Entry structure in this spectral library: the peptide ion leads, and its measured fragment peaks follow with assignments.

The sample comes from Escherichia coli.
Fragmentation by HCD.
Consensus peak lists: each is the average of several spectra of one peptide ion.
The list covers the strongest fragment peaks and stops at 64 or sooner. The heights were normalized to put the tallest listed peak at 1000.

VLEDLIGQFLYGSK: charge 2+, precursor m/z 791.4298
101.071[104] "imm Q"
102.055[123] "imm E"
110.071[160]
120.081[254] "imm F"
129.102[177] "y1-18"
130.086[73] "y1-17"
136.076[235] "imm Y"
147.113[193] "y1"
157.134[73]
159.113[85]
169.097[67]
169.133[68]
171.113[78] "int(IG)"
175.090[52]
175.119[189]
183.113[84]
183.150[81]
185.130[53]
185.165[1000] "a2"
186.087[307] "int(GQ)"
187.108[52]
197.128[66]
198.124[50]
199.108[53]
199.180[130] "int(LI-28)"
201.124[159] "int(DL-28)"
213.160[507] "b2"
215.139[169] "int(LE-28)"
227.067[50] "int(ED-18)"
227.103[58]
227.176[84] "int(LI)"
228.134[56]
229.118[123] "int(DL)"
233.166[65] "int(FL-28)"
234.144[154] "y2"
243.134[163] "int(LE)"
245.077[271] "int(ED)"
253.228[71]
261.160[69] "int(FL)"
281.222[57]
291.167[248] "y3"
299.171[106] "int(IGQ)"
301.187[53]
328.186[60]
333.157[281] "int(GQF)"
340.151[50]
342.204[108] "b3"
359.165[64]
363.144[59]
401.218[58]
423.177[54]
436.217[58] "y4-18"
443.249[81]
454.230[532] "y4"
457.229[161] "b4"
459.168[49]
542.318[50]
567.314[217] "y5"
674.353[64]
714.386[160] "y6"
825.420[58] "y7-17"
899.463[308] "y8"
1012.545[115] "y9"
1013.562[55] "y9 M+1"
Posterior probability: 99%

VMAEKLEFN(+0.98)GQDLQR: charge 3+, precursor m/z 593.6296
129.102[806]
136.076[191]
147.113[107]
155.118[1000]
159.092[68]
175.090[71] "int(MA-28)"
175.119[222] "y1"
185.165[91]
187.071[65]
191.118[88]
199.180[182]
200.139[184]
201.087[71] "int(AE)"
201.123[142] "int(DL-28)"
203.086[101] "int(MA)"
203.121[929] "a2"
216.099[143]
227.176[99]
228.134[177]
229.118[71] "int(DL)"
231.116[232] "b2"
240.135[212] "int(EK-18)"
243.133[58] "int(LE)"
249.160[126]
258.145[66] "int(EK)"
277.155[192]
285.010[82]
303.177[90] "y2"
329.183[72] "int(AEK)"
332.129[111] "int(MAE)"
355.070[202]
391.198[377]
416.262[241] "y3"
424.257[127]
442.267[199] "int(AEKL)"
460.223[59] "int(MAEK)"
476.292[96]
531.290[184] "y4"
571.312[132]
573.307[83]
624.306[62]
642.330[127]
659.349[116] "y5"
674.847[241] "y11^2"
702.348[75]
716.369[615] "y6"
731.366[92]
739.368[66] "y12^2"
766.384[71]
774.887[306] "y13^2"
801.419[73] "b7"
812.414[59]
814.378[66]
831.397[633] "y7"
840.407[168] "y14^2"
846.396[126]
854.414[437]
959.480[248]
961.442[60] "y8-17"
974.500[59]
978.464[513] "y8"
1089.498[89] "y9-18"
1107.507[477] "y9"
1220.592[375] "y10"
Posterior probability: 99%

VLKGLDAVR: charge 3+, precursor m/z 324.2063
70.038[18]
70.066[106]
72.082[1000] "imm V"
74.061[12]
84.082[168] "imm K-17"
86.098[744] "imm L/I"
101.109[11] "imm K"
104.054[56]
110.073[44]
112.088[31] "imm R-17"
115.087[12]
116.072[13]
120.082[26]
129.103[644]
130.066[16]
136.077[16]
143.119[125]
158.094[17] "y1-17"
159.078[11]
159.114[30]
175.120[138] "y1"
176.144[17]
183.150[12]
185.166[91] "a2"
197.167[16]
202.109[34]
213.161[15] "b2"
217.138[21]
225.162[12]
242.188[79] "int(LK)"
257.163[13] "y2-17"
271.214[15]
274.189[73] "y2"
279.679[37]
287.150[17]
304.189[12]
306.716[24]
327.207[14]
343.000[25]
344.201[35]
345.227[128] "y3"
371.220[70] "y7-17^2"
379.733[207] "y7^2"
384.229[14]
384.299[26]
400.743[62]
402.286[34]
411.737[15]
414.239[21] "int(KGLD)"
418.757[14]
426.224[16]
428.241[15]
429.254[413]
436.275[61] "y8^2"
460.254[79] "y4"
527.323[17]
541.328[17]
573.300[28]
612.428[25]
630.240[16]
630.362[474] "y6"
670.369[36]
701.400[18]
758.459[21] "y7"
Posterior probability: 99%